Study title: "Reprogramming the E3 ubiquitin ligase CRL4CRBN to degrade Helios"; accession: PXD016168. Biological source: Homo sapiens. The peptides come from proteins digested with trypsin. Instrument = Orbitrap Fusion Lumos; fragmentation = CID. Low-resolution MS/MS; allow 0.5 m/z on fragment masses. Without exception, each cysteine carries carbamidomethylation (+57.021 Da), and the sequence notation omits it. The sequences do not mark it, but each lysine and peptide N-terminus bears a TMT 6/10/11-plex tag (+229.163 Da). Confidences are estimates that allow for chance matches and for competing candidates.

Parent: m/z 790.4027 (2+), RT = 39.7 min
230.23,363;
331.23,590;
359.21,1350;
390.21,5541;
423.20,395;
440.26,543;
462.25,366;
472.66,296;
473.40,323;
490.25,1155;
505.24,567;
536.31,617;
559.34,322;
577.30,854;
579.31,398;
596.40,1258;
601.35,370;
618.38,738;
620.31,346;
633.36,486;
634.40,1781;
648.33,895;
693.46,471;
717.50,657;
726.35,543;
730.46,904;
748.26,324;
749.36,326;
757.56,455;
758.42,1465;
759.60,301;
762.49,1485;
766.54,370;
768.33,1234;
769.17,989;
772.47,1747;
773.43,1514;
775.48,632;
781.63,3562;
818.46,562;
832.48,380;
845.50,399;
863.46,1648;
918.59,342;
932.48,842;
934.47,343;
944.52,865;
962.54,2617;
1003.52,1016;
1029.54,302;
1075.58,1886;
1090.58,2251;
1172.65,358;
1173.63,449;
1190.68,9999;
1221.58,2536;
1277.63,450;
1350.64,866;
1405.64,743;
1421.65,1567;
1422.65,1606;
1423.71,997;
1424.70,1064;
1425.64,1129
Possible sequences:
1. EMSANTVLDSQR, 99%
Modified residues: only the fixed ones
Error: +2.1 ppm
Intensity explained: 64%
Cleavages seen: 11 of 11
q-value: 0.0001
Protein match: Poly(A) polymerase gamma (PAPOLG, Q9BWT3)
Residues: 3-14
Residues whose order the peaks leave open: none
Fragment annotation: b(9) = 1190.68, y(3) = 390.21, precursor-H2O(2+) = 781.63, b(7) = 962.54, y(11) = 1221.58, y(10) = 1090.58, b(8) = 1075.58, b(6) = 863.46, b(5) = 762.49, b(1) = 359.21, b(2) = 490.25, y(9) = 1003.52, b(4) = 648.33, b(7)-H2O = 944.52, b(3) = 577.30, y(8) = 932.48, b(11) = 1405.64, y(5) = 618.38, y(6) = 717.50, a(1) = 331.23, y(4) = 505.24, y(7) = 818.46, b(10) = 1277.63, b(9)-NH3 = 1173.63, b(6)-H2O = 845.50, y(5)-NH3 = 601.35, a(2) = 462.25, b(9)-H2O = 1172.65, a(4) = 620.31, a(7) = 934.47, b(3)-H2O = 559.34